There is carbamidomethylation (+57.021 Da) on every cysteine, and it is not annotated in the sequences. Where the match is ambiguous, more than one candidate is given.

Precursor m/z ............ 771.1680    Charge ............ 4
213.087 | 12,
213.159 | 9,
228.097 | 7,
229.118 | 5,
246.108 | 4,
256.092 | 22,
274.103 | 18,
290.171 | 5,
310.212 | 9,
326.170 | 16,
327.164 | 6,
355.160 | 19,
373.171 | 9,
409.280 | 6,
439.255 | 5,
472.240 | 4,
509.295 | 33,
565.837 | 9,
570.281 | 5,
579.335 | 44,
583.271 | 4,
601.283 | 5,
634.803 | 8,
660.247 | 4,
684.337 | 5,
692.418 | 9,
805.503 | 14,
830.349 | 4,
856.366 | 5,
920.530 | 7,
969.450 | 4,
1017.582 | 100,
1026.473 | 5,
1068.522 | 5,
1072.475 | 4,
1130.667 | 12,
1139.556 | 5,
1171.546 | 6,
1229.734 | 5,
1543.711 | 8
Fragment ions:
579.335: y5+
290.171: y5++
692.418: y6+ +L
805.503: y7+ +I
920.530: y8+ +D
1017.582: y9+ +P
509.295: y9++
1130.667: y10+ +I
565.837: y10++
1229.734: y11+ +V
274.103: b3+ +DGT
373.171: b4+ +V
472.240: b5+ +V
601.283: b6+ +E
1543.711: b15+
256.092: b3-H2O+
355.160: b4-H2O+
583.271: b6-H2O+
246.108: a3+
213.087: internal DP
213.159: internal VL
229.118: internal VE
310.212: internal PVL
326.170: internal IPD
409.280: internal PVLV
439.255: internal IPDI
Peptide candidates:
1. DGTVVEIAVGDKDEDPVLVIPDILPHLGR: 90%
Modifications: none; Theoretical neutral mass: 3080.6394 Da; Error: +1.1 ppm; Matched intensity: 84%; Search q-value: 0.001; Protein: M18 family aminopeptidase (lap, B5Y7J5); Taxon: Coprothermobacter proteolyticus; Observed mass: 3080.643 Da; Residues the ladder does not order: D1-T3, I7-D15, P16-L18, P25-R29

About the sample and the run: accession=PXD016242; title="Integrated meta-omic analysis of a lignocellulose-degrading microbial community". Sample details: organism: SEM1b microbial consortium (Ruminiclostridium thermocellum, Coprothermobacter proteolyticus, Methanothermobacter thermautotrophicus and others); material: cells from culture; medium: spruce cellulose medium; time: 18 h. Digest: trypsin. Note that the data were acquired on Q Exactive with HCD fragmentation.